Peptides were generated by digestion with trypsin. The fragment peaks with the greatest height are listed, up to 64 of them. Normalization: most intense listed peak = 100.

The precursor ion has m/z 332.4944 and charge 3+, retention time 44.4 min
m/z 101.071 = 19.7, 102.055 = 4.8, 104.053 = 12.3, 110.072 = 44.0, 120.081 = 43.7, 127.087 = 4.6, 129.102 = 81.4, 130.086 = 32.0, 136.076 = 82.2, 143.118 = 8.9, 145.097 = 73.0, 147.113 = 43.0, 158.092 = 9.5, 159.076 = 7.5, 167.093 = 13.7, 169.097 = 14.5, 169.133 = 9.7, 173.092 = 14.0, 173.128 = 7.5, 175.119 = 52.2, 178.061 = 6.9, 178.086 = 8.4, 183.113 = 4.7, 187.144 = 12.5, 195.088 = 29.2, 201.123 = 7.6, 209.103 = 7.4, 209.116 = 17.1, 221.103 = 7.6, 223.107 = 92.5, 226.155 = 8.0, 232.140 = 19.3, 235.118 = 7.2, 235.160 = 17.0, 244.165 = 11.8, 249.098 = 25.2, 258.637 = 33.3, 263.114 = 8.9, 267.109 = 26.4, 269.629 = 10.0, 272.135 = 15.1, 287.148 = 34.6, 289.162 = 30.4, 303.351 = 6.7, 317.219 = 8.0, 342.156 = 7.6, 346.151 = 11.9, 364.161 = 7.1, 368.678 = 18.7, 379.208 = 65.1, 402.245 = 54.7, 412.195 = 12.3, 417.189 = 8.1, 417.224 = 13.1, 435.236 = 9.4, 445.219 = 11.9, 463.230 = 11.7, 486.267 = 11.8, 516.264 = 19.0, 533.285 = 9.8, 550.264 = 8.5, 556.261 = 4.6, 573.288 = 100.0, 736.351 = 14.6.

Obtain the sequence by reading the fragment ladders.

The uncharged mass of the precursor at m/z 332.4944 (3+) is 994.461 Da.

y ions: C-terminus first, starting mass water plus a proton (19.018):
y1 175.119: +156.101 = R
y2 232.140: +57.021 = G
y3 379.208: +147.068 = F
y4 516.264: +137.056 = H
y5 573.288: +57.024 = G
y6 736.351: +163.063 = Y
From the end of the y ladder to the whole peptide (MH+): 259.12 = perhaps C(+57.02) + V, or K + M, or M + Q (order unknown)

Reading, N- to C-terminus: [259.12]YGHFGR (unresolved stretches are given as masses).

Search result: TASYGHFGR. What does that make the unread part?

- TAS: calculated 259.117, observed 259.12
Calculated mass 994.462 Da; observed 994.461 Da.

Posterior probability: 0.99
Peak labels: {"110.072": "imm(H)", "120.081": "imm(F)", "136.076": "imm(Y)", "145.097": "a2", "158.092": "y1-NH3", "159.076": "internal AS", "167.093": "internal GH-CO", "173.092": "b2", "175.119": "y1", "195.088": "internal GH", "232.140": "y2", "258.637": "y4++", "287.148": "y5++", "342.156": "internal GHF", "368.678": "y6++", "379.208": "y3", "412.195": "y7++", "516.264": "y4", "556.261": "y5-NH3", "573.288": "y5", "736.351": "y6"}